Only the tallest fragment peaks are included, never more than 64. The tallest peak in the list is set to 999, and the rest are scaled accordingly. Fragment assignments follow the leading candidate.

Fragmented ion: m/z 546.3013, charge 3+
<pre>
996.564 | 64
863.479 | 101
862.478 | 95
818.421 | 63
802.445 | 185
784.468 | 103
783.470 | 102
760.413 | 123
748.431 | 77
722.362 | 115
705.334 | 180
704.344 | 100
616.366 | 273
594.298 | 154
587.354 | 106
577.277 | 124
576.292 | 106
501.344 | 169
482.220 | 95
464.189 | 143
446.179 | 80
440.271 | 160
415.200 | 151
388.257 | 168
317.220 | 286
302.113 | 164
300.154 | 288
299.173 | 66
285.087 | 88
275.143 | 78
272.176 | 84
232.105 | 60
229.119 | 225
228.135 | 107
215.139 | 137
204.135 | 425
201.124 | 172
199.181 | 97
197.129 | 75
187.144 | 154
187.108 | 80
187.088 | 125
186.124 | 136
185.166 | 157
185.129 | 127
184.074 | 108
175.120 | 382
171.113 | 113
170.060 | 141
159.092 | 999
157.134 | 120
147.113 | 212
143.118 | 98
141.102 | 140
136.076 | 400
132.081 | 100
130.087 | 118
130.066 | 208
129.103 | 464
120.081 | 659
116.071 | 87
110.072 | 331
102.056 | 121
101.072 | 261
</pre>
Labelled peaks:
147.113	y1 +K
204.135	y2 +G
317.220	y3 +L
388.257	y4 +A
501.344	y5 +L
616.366	y6 +D
802.445	y7 +W
594.298	b5
722.362	b6 +Q
129.103	y1-H2O
130.087	y1-NH3
186.124	y2-H2O
187.108	y2-NH3
464.189	b4-NH3
232.105	b4-H2O 2+
576.292	b5-H2O
577.277	b5-NH3
704.344	b6-H2O
705.334	b6-NH3
818.421	b7-NH3
101.072	a1
143.118	int(LG-CO)
157.134	int(LA-CO)
171.113	int(LG)
185.129	int(LA)
187.144	int(TL-CO)
197.129	int(TL-H2O)
201.124	int(DL-CO)
215.139	int(TL)
229.119	int(DL)
300.154	int(DLA)
302.113	int(WD)
415.200	int(LWD)
110.072	imm H
159.092	imm W
Ranked matches:
1. QNHTLQLWDLALGK 99%
Theoretical neutral mass: 1635.8733 Da | Precursor mass error: +5.4 ppm | Matched intensity: 62% | Backbone bonds with an ion: 9 of 13 | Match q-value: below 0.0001 | Source protein: EDC4-like protein pdc1 beta-propeller domain-containing protein (NCU05375, V5IPU5) | Residues the ladder does not order: Q1-L5

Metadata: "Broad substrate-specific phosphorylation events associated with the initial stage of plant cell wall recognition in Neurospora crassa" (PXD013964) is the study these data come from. Material from Neurospora crassa was analysed. The sample: strain: FGSC 2489; genotype: wild type; medium: Vogel's salts, pre-grown on 2% sucrose; treatment: cellobiose; dose: 0.5%; time: 2 minute. The proteins underwent trypsin digestion. The instrument used was Q Exactive.